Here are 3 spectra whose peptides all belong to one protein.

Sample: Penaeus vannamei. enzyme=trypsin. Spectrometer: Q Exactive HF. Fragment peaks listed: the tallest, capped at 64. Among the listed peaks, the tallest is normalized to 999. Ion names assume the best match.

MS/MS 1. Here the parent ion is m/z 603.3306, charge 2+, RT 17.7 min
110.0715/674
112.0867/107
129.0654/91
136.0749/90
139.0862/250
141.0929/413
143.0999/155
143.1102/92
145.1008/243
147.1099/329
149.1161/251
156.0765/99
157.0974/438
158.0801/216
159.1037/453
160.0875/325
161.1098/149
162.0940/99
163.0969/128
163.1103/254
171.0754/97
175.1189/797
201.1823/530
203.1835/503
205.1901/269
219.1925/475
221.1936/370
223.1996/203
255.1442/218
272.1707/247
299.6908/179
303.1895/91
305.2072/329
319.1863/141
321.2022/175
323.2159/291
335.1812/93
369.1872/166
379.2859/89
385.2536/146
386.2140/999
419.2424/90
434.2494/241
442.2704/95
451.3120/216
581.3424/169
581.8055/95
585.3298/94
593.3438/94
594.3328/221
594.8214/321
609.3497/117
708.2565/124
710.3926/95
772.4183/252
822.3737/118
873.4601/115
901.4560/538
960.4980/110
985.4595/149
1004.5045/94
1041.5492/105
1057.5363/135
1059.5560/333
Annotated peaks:
- Imm-H, 110.0715
- Imm-R-NH3, 112.0867
- Imm-Y, 136.0749
- y(1), 175.1189
- y(2)-NH3, 255.1442
- y(2), 272.1707
- b(1), 434.2494
- p-H2O++, 594.3328
- p-NH3++, 594.8214
- y(5), 609.3497
- y(6), 772.4183
First choice: (itraq8)-EYHTVPR (probable, 95%)

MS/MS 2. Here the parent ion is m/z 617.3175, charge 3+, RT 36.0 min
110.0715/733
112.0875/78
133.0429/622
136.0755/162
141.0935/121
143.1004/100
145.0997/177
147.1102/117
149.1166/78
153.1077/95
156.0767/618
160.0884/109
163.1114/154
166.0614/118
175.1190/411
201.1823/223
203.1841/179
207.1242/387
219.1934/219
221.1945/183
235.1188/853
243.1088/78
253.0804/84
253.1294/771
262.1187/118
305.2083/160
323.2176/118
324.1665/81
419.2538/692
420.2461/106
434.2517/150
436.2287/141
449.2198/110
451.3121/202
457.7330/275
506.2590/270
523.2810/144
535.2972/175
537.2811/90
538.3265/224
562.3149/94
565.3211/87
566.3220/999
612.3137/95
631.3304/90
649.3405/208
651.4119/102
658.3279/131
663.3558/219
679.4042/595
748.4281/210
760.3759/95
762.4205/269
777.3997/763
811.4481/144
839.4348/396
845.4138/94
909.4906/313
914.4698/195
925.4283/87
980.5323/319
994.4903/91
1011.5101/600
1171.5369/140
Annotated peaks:
- Imm-H, 110.0715
- Imm-R-NH3, 112.0875
- Imm-C(cam), 133.0429
- y(1), 175.1190
- internal PH-CO, 207.1242
- internal PH, 235.1188
- internal NQ, 243.1088
- internal FN, 262.1187
- b(1), 419.2538
- y(3), 436.2287
- y(7)-NH3++, 449.2198
- y(7)++, 457.7330
- y(8)++, 506.2590
- y(4), 535.2972
- b(6)++, 537.2811
- a(2), 538.3265
- b(2), 566.3220
- a(3), 651.4119
- b(8)++, 658.3279
- y(5), 663.3558
- b(3), 679.4042
- y(6)-NH3, 760.3759
- y(6), 777.3997
- b(4), 839.4348
- y(8)-NH3, 994.4903
- y(8), 1011.5101
- y(9), 1171.5369
First choice: (itraq8)-NFLC(cam)PHNQVFNR (confident, 99%)

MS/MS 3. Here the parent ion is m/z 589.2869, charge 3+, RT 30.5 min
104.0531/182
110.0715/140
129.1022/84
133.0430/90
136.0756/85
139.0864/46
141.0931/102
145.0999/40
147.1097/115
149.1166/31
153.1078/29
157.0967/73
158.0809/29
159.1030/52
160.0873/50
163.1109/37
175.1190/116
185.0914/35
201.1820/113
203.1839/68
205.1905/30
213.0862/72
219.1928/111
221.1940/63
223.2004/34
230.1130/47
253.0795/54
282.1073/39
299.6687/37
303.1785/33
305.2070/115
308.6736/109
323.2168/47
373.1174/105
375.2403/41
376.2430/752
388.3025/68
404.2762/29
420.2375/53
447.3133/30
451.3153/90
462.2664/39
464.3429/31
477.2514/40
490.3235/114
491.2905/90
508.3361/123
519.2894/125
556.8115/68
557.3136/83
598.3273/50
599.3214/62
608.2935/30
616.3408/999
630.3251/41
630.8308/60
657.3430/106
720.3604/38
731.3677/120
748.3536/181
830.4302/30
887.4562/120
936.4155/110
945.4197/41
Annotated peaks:
- Imm-M, 104.0531
- internal GV-CO, 129.1022
- Imm-C(cam), 133.0430
- internal GV, 157.0967
- y(1), 175.1190
- internal PD-CO, 185.0914
- internal PD, 213.0862
- y(6)-H2O++, 299.6687
- y(6)++, 308.6736
- internal PDC(cam), 373.1174
- b(1), 376.2430
- y(4), 462.2664
- y(5), 519.2894
- y(6)-H2O, 598.3273
- y(6)-NH3, 599.3214
- y(6), 616.3408
- a(4), 720.3604
- y(7), 731.3677
- b(4), 748.3536
- y(8), 830.4302
- y(9), 887.4562
- b(6), 936.4155
First choice: (itraq8)-APDC(cam)MGVDPGTSVR (confident, 99%)

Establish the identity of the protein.
Chitin-binding type-2 domain-containing protein (C7M84_008580, A0A3R7PPG5).

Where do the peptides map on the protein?
APDCMGVDPGTSVR (24-37), EYHTVPR (73-79), NFLCPHNQVFNR (190-201).

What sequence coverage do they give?
That is 33 of 219 residues, so 15%.